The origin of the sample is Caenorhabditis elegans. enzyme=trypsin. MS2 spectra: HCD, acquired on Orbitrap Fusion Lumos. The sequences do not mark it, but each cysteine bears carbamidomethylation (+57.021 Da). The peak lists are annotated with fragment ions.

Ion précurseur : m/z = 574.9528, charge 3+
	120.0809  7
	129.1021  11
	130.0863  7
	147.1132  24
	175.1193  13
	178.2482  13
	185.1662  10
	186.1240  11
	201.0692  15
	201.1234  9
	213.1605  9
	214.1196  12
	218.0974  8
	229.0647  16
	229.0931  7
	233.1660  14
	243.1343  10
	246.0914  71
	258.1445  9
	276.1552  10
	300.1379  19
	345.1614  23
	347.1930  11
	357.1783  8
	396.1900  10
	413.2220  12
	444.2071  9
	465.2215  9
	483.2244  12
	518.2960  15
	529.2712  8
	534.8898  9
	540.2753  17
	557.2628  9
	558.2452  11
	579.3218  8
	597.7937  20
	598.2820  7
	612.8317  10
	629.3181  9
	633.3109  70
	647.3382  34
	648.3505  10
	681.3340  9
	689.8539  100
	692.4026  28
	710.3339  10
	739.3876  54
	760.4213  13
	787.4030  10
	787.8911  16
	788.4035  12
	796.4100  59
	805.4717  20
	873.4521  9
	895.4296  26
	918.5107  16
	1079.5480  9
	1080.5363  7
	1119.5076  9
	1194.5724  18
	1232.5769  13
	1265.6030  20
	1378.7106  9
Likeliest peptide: no confident match
Observed mass: 1721.837 Da